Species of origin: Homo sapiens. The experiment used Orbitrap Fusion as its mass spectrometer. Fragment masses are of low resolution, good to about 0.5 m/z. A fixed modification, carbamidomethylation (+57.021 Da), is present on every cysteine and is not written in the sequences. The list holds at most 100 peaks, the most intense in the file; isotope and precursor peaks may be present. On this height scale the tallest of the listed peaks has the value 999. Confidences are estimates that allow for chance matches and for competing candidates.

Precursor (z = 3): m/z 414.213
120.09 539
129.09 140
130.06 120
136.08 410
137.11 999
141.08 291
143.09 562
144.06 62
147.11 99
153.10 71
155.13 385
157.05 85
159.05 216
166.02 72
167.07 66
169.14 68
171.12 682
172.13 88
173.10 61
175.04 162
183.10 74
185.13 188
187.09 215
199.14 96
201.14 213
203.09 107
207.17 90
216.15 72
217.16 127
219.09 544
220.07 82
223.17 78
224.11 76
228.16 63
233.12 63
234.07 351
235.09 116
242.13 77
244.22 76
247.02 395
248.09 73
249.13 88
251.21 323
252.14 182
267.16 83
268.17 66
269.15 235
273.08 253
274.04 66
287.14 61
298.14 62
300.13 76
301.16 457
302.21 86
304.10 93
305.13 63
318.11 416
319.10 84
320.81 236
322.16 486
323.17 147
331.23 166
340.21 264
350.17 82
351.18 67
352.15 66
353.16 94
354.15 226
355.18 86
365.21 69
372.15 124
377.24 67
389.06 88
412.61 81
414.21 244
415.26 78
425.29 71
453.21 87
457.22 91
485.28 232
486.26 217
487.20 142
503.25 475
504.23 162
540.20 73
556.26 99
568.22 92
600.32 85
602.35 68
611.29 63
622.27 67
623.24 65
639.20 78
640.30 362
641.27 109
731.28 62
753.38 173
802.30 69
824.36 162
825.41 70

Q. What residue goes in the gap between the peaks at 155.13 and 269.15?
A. It works out to 114.02, which fits asparagine (N) (residue mass 114.04).

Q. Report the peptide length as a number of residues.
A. It has 11 residues.

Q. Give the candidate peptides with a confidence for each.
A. VADMALHYANK[+8.0142]
Posterior probability: 0.99

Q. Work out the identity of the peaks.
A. 155.13 is y1; 269.15 is y2; 340.21 is y3; 503.25 is y4; 640.30 is y5; 320.81 is y5^2; 753.38 is y6; 377.24 is y6^2; 824.36 is y7; 171.12 is b2; 301.16 is b6^2; 137.11 is y1-H2O; 251.21 is y2-H2O; 322.16 is y3-H2O; 485.28 is y4-H2O; 153.10 is b2-H2O; 143.09 is a2; 136.08 is imm(Y); 504.23 is y4 isotope; 641.27 is y5 isotope; 825.41 is y7 isotope